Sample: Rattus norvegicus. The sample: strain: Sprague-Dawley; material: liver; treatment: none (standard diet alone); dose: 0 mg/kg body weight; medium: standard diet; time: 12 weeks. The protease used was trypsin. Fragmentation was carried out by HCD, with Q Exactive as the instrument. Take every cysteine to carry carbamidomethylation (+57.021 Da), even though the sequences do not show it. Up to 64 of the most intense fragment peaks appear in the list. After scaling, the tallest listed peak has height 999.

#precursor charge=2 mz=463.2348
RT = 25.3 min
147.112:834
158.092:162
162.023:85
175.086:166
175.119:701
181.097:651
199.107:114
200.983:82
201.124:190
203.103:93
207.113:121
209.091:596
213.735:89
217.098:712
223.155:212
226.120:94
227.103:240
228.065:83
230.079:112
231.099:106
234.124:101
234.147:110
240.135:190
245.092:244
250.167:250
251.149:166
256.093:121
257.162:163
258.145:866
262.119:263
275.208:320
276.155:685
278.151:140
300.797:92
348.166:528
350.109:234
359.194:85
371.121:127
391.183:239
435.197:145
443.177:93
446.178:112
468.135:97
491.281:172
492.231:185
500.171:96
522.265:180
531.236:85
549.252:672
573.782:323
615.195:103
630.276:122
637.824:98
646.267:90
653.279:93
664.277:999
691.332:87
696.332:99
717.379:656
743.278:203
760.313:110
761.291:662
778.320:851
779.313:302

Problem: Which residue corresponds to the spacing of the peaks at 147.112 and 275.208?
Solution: Delta = 128.096; match: lysine (K) (residue mass 128.095).

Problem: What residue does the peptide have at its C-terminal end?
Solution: Lysine, K.

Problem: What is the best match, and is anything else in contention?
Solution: (pyro)-QPPETDKK, strong, 90%

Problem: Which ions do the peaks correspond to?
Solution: 147.112 = y1 | 181.097 = a2 | 209.091 = b2 | 275.208 = y2 | 278.151 = a3 | 359.194 = y6++ | 443.177 = internal PETD | 491.281 = y4 | 717.379 = y6
Probable second peptide in the scan: FNDGTDEK (2+), giving 262.119 = b2 | 276.155 = y2 | 391.183 = y3 | 492.231 = y4 | 549.252 = y5 | 664.277 = y6 | 778.320 = y7